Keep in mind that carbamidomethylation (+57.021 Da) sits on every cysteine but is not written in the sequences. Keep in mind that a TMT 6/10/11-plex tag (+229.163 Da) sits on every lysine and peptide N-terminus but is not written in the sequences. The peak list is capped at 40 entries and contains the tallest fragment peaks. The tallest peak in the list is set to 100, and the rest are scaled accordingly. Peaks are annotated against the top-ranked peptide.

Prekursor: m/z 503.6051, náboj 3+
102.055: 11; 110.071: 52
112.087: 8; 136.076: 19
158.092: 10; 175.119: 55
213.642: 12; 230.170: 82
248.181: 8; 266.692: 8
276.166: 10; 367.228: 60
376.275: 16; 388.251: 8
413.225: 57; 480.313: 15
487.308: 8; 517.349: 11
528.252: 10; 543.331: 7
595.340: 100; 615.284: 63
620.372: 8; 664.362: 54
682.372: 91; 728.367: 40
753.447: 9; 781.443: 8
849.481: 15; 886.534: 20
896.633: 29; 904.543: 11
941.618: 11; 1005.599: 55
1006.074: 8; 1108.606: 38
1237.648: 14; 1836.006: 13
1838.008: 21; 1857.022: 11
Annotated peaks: y1 = 175.12, y2 = 276.17, y3 = 413.23, y4 = 528.25, y5 = 615.28, y6 = 728.37, b1 = 367.23, b2 = 480.31, b3 = 595.34, b4 = 682.37, b5 = 781.44, y1-NH3 = 158.09, b4-H2O = 664.36, a5 = 753.45, imm H = 110.07, imm R-NH3 = 112.09, intact tag = 230.17
Proposed peptide: HLDSVLSDHTR - confident
Molecular formula: C61[13C]4H106N19[15N]O21
Monoisotopic mass: 1507.7946 Da
Error: -0.7 ppm
Explained intensity: 67%
Backbone bonds with an ion: 10 of 10
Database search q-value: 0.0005
Protein: WASH complex subunit 4 (WASHC4, Q2M389)
Species: Homo sapiens
Precursor neutral mass: 1507.793 Da

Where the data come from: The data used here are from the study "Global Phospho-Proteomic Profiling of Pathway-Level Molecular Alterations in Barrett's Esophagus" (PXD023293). Taxon: Homo sapiens. Experimental condition: material: esophageal biopsy; multiplexed: Barrett's esophagus, paired adjacent normal and non-Barrett's control biopsies. Cleavage enzyme: trypsin. MS instrument: Q Exactive HF-X. Fragment peaks have been charge-reduced to 1+ wherever their charge could be determined.